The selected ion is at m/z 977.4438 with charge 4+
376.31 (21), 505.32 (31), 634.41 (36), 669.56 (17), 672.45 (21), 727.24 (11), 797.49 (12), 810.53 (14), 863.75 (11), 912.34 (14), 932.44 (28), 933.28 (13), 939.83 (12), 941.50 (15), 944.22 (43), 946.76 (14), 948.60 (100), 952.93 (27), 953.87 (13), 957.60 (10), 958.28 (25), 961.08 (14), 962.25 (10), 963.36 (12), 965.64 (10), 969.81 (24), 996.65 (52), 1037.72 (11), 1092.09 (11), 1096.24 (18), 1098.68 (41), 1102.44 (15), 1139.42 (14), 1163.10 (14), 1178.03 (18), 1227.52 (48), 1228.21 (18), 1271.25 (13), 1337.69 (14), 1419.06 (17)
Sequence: (+229.16)-QGVDDIEK(+229.16)FEDEGAGFEESS(+79.97)ETGDYEEK(+229.16)
Conf.: 55%
Alternatives: (+229.16)-QGVDDIEK(+229.16)FEDEGAGFEES(+79.97)SETGDYEEK(+229.16) 20%; (+229.16)-QGVDDIEK(+229.16)FEDEGAGFEESSET(+79.97)GDYEEK(+229.16) 15%
The fragments leave the site open.
From protein: Microtubule-associated protein 1B (Map1b, P14873); Protein positions: 915-942; Precursor neutral mass: 3905.746 Da
Explained peaks under the best match:
376.31 21 y1+
505.32 31 y2+
634.41 36 y3+
669.56 17 ?
672.45 21 b8++
727.24 11 ?
797.49 12 y4+
810.53 14 b10++
863.75 11 ?
912.34 14 y5+
932.44 28 b12++
933.28 13 ?
939.83 12 ?
941.50 15 ?
944.22 43 ?
946.76 14 ?
948.60 100 ?
952.93 27 ?
953.87 13 ?
957.60 10 ?
958.28 25 y14++
961.08 14 b13++
962.25 10 ?
963.36 12 ?
965.64 10 ?
969.81 24 ?
996.65 52 b14++
1037.72 11 ?
1092.09 11 ?
1096.24 18 ?
1098.68 41 b16++
1102.44 15 ?
1139.42 14 ?
1163.10 14 b17++
1178.03 18 ?
1227.52 48 b18++
1228.21 18 ?
1271.25 13 b19++
1337.69 14 ?
1419.06 17 b21++

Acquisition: The biological material was derived from Mus musculus. The study asks how striatal RasGRP1 contributes to L-DOPA-induced dyskinesia in a 6-hydroxydopamine lesioned mouse model of Parkinson disease. Striatum from wild type and RasGRP1 knockout mice treated with L-DOPA was analysed by TMT-labelled phosphoproteomics, with both genotypes multiplexed in each plex. Sample conditions: material: striatum; treatment: L-DOPA; extract: phosphopeptide enrichment (Fe-NTA). Proteins were cut into peptides with trypsin. Instrument used: Orbitrap Fusion. Fragmentation used: CID. Fragment masses are of low resolution, good to about 0.5 m/z.